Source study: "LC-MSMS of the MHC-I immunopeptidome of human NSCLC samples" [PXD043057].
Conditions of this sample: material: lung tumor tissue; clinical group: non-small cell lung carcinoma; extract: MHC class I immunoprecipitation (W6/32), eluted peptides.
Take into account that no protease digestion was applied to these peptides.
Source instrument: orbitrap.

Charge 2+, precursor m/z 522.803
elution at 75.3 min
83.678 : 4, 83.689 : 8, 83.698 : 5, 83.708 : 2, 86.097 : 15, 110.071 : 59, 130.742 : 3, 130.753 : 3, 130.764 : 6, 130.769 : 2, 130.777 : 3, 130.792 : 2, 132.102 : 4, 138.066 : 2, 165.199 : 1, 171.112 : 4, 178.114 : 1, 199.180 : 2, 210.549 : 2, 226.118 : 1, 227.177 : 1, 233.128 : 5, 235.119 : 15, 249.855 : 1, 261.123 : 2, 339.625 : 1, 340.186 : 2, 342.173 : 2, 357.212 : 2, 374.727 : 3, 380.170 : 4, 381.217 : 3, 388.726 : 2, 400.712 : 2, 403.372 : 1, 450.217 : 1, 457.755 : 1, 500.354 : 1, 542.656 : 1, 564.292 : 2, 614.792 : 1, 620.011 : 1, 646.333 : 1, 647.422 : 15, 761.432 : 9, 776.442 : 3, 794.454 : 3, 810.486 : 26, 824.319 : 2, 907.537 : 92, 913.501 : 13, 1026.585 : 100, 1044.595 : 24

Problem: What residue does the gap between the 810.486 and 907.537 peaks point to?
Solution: Peak-to-peak difference 97.051; matches proline (P), residue mass 97.053.

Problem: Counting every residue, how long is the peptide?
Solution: Number of residues: 8.

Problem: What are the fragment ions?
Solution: 907.537: y7, 110.071: immonium H, 810.486: y6, 1044.595: p, 86.097: immonium L/I, 235.119: b2, 647.422: y5, 913.501: b7, 233.128: internal-PY-CO, 132.102: y1, 380.170: b3-H2O, 776.442: internal-PYFRVL, 261.123: internal-PY, 564.292: internal-PYFR, 400.712: b6 2+, 342.173: b5-H2O 2+, 500.354: y4, 227.177: y2-H2O

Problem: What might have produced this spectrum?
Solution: {"HPYFRVLL": 0.99}

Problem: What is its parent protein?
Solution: Interferon-induced GTP-binding protein Mx2 (MX2, P20592), residues 353 to 360.

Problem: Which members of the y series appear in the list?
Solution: y1, y4, y5, y6 and y7.

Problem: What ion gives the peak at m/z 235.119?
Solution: That peak, m/z 235.119, is b2: the first 2 residues (HP), charge 1+.

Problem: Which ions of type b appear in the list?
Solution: b2, b6 and b7.